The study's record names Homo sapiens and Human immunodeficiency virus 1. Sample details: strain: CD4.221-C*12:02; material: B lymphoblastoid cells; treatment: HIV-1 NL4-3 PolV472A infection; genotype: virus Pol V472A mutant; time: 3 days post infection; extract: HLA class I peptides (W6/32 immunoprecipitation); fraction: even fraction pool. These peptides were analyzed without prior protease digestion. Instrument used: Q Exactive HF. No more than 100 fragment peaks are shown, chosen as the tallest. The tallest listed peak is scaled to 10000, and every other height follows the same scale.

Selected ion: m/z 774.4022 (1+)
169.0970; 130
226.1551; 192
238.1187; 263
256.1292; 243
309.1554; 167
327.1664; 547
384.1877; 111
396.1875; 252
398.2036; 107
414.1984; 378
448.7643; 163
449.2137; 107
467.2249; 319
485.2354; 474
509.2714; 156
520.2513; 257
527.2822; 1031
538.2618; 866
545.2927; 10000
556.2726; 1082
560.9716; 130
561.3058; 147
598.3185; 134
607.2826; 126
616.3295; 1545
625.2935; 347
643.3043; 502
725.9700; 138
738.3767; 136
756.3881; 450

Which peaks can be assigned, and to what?
545.2927 is y6, 616.3295 is y7, 327.1664 is b4, 384.1877 is b5, 485.2354 is b6, 556.2726 is b7, 643.3043 is b8, 527.2822 is y6-H2O, 598.3185 is y7-H2O, 309.1554 is b4-H2O, 467.2249 is b6-H2O, 538.2618 is b7-H2O, 625.2935 is b8-H2O, 756.3881 is prec-H2O, 169.0970 is internal AP, 238.1187 is internal PGT-H2O, 256.1292 is internal PGT, 414.1984 is internal PGTAS

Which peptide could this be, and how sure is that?
* SAAPGTASL (0.95)

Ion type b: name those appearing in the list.
b4, b5, b6, b7 and b8.